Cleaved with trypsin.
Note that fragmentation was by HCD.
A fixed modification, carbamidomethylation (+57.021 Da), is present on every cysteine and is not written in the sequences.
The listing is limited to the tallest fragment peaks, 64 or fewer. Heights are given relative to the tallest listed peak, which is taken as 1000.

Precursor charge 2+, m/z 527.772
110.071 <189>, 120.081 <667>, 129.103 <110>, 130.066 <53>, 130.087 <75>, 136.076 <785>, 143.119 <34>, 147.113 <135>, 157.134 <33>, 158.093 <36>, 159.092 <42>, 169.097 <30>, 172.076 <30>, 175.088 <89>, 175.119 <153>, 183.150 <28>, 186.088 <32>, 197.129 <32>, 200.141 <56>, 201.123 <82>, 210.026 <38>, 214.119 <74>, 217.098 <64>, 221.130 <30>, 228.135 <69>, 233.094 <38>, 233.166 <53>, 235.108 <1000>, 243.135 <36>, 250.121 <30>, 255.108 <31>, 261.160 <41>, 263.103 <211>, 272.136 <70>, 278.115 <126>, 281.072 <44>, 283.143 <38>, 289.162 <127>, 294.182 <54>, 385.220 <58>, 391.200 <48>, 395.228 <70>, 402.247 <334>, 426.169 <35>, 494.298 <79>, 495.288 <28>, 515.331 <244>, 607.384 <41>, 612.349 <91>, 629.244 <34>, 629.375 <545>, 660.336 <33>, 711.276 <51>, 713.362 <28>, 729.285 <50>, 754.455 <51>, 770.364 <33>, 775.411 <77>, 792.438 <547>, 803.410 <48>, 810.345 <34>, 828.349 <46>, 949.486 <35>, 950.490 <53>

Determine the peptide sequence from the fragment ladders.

The precursor sits at m/z 527.772 with charge 2+, so the neutral mass is 1053.529 Da.

y series, read from the C-terminus, starting from water plus a proton (19.018):
y1 175.119: +156.101 = R
y2 289.162: +114.043 = N
y3 402.247: +113.085 = L/I
y4 515.331: +113.084 = L/I
y5 629.375: +114.044 = N
y6 792.438: +163.063 = Y
Last y ion to MH+: 262.10 = possibly D + F, or M + M

Reading the b ions from the N-terminus, with a proton (1.007) as the start:
b2 263.103: +262.096 = possibly D + F, or M + M
b3 426.169: +163.066 = Y

So far the sequence reads <gap 262.096>YNLLNR, with masses in place of the unread parts. I and L are not distinguished.

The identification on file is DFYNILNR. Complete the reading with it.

262.096 = DF (calculated 262.095)
Peptide mass: 1053.524 Da (calculated).

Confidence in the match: near certain
Ions assigned: 120.081 = imm F, 136.076 = imm Y, 158.093 = y1-NH3, 175.119 = y1, 200.141 = NI-CO internal, 228.135 = NI internal, 235.108 = a2, 250.121 = YN-CO internal, 263.103 = b2, 272.136 = y2-NH3, 278.115 = YN internal, 289.162 = y2, 385.220 = y3-NH3, 391.200 = YNI internal, 402.247 = y3, 426.169 = b3, 515.331 = y4, 612.349 = y5-NH3, 629.375 = y5, 775.411 = y6-NH3, 792.438 = y6
Likely also present: GSDHSTGSVFIVTFK (3+), giving 147.113 = y1, 294.182 = y2, 395.228 = y3, 494.298 = y4, 607.384 = y5, 729.285 = b8, 754.455 = y6, 828.349 = b9